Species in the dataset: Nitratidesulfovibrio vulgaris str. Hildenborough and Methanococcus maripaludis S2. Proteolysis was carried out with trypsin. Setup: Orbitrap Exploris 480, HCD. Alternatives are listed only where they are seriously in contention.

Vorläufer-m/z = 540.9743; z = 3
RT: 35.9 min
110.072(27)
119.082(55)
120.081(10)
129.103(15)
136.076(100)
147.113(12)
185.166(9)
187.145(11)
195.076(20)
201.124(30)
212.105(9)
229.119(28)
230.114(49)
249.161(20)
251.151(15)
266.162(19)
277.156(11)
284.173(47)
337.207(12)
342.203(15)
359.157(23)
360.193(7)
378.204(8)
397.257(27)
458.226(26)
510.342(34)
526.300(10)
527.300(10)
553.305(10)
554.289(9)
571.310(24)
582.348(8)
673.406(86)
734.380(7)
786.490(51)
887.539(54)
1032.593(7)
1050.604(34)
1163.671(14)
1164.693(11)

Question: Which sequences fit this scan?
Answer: TQEVLYTLYLLHK
Conf.: very high
Could also be: none close

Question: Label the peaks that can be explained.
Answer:
  110.072 immonium H
  129.103 y1-H2O
  136.076 immonium Y
  147.113 y1
  201.124 internal-EV-CO
  212.105 b2-H2O
  229.119 internal-EV
  230.114 b2
  249.161 internal-LY-CO
  251.151 internal-LH
  266.162 y2-H2O
  277.156 internal-LY
  284.173 y2
  337.207 y5^2
  342.203 internal-EVL
  359.157 b3
  360.193 internal-LYT-H2O
  378.204 internal-LYT
  397.257 y3
  458.226 b4
  510.342 y4
  527.300 internal-YLLH
  553.305 b5-H2O
  554.289 b5-NH3
  571.310 b5
  582.348 y9^2
  673.406 y5
  734.380 b6
  786.490 y6
  887.539 y7
  1032.593 y8-H2O
  1050.604 y8

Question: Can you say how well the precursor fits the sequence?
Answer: A theoretical m/z of 540.9714 puts the error at +5.4 ppm.

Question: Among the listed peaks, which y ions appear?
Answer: y1, y2, y3, y4, y5, y6, y7, y8 and y9.

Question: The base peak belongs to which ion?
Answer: m/z 136.076 = immonium Y; the immonium ion of tyrosine.

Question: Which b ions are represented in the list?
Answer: b2, b3, b4, b5 and b6.